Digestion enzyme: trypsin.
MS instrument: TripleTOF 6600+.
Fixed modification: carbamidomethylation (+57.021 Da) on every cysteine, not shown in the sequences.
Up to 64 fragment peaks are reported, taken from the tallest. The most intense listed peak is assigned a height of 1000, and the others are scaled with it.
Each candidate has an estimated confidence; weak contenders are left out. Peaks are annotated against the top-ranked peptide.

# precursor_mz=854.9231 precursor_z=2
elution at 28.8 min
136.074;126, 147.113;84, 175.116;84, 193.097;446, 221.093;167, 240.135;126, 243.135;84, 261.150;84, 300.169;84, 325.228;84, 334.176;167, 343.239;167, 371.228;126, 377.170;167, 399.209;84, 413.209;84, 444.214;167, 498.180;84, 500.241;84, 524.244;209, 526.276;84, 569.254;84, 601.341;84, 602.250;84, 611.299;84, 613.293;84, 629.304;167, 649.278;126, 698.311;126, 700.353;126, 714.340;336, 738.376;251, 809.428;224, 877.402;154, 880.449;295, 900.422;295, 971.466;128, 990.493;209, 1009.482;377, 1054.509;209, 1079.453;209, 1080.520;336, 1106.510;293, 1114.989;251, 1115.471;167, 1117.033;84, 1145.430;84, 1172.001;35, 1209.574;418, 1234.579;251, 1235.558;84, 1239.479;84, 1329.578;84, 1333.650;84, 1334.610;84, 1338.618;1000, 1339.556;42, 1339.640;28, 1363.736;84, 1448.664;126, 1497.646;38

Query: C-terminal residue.
R, that is, arginine.

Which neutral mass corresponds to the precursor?
Mass (neutral) 1707.832 Da, computed as (m/z − 1.00728) × 2.

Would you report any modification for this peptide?
No, there is none to report.

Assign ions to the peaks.
175.116 -> y1 | 524.244 -> y4 | 738.376 -> y6 | 809.428 -> y7 | 880.449 -> y8 | 1009.482 -> y9 | 1080.520 -> y10 | 1209.574 -> y11 | 1338.618 -> y12 | 371.228 -> b4 | 629.304 -> b6 | 700.353 -> b7 | 900.422 -> b9 | 971.466 -> b10 | 240.135 -> b3-H2O | 611.299 -> b6-H2O | 1054.509 -> b11-H2O | 243.135 -> internal IE

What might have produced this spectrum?
LGSIEEAEAATLFSDR
Est. probability: 99%

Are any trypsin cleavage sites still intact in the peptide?
Missed cleavages: none.

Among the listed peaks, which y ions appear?
y1, y4, y6, y7, y8, y9, y10, y11 and y12.

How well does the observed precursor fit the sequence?
Compared with the calculated m/z (854.9230), the error amounts to +0.1 ppm.